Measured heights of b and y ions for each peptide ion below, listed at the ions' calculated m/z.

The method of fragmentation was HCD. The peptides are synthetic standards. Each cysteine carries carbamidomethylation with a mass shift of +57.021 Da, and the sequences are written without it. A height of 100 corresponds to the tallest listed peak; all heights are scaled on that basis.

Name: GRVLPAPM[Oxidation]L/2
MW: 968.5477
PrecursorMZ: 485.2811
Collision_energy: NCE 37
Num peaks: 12
132.102 3 y1+
214.130 5 b2+
262.171 7 b5++
279.137 10 y2+
297.690 3 b6++
313.198 6 b3+
346.216 5 b7++
376.190 22 y3+
426.282 17 b4+
523.335 7 b5+
594.372 100 b6+
838.460 3 b8+

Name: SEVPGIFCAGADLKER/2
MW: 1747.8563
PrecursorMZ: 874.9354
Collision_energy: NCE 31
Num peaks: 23
175.119 5 y1+
217.082 26 b2+
304.162 2 y2+
316.150 5 b3+
432.257 3 y3+
470.225 2 b5+
510.251 2 y9++
545.341 10 y4+
583.309 3 b6+
583.785 5 y10++
640.327 4 y11++
660.367 3 y5+
668.838 3 y12++
717.364 100 y13++
731.405 2 y6+
766.898 7 y14++
788.426 12 y7+
859.463 12 y8+
1019.494 19 y9+
1166.562 29 y10+
1279.646 2 y11+
1336.668 6 y12+
1433.721 20 y13+

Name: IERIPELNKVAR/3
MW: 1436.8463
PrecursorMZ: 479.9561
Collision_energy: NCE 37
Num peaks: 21
175.119 68 y1+
237.163 6 y4++
243.134 6 b2+
246.156 27 y2+
256.663 5 b4++
294.185 8 y5++
305.190 6 b5++
345.224 63 y3+
369.711 7 b6++
399.235 36 b3+
463.775 4 y8++
473.319 48 y4+
512.319 36 b4+
587.362 63 y5+
662.888 26 y11++
700.446 20 y6+
738.414 100 b6+
829.489 11 y7+
851.499 14 b7+
926.542 10 y8+
965.541 12 b8+

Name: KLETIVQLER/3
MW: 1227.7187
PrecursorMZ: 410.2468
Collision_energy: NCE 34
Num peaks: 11
175.119 62 y1+
209.126 2 y3++
242.186 10 b2+
304.162 30 y2+
371.229 14 b3+
417.246 77 y3+
472.277 28 b4+
545.304 100 y4+
585.361 45 b5+
644.373 30 y5+
684.429 6 b6+

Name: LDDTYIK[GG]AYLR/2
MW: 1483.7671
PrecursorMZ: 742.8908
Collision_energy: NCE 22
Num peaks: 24
175.119 22 y1+
229.118 9 b2+
288.203 21 y2+
344.145 15 b3+
439.266 2 y6++
445.193 25 b4+
451.266 28 y3+
520.798 7 y7++
522.303 53 y4+
571.322 14 y8++
608.256 42 b5+
628.835 56 y9++
686.349 33 y10++
721.340 33 b6+
764.441 100 y5+
877.525 79 y6+
963.478 29 b7+
1034.515 17 b8+
1040.589 41 y7+
1141.636 14 y8+
1197.579 11 b9+
1256.663 10 y9+
1310.663 13 b10+
1371.690 2 y10+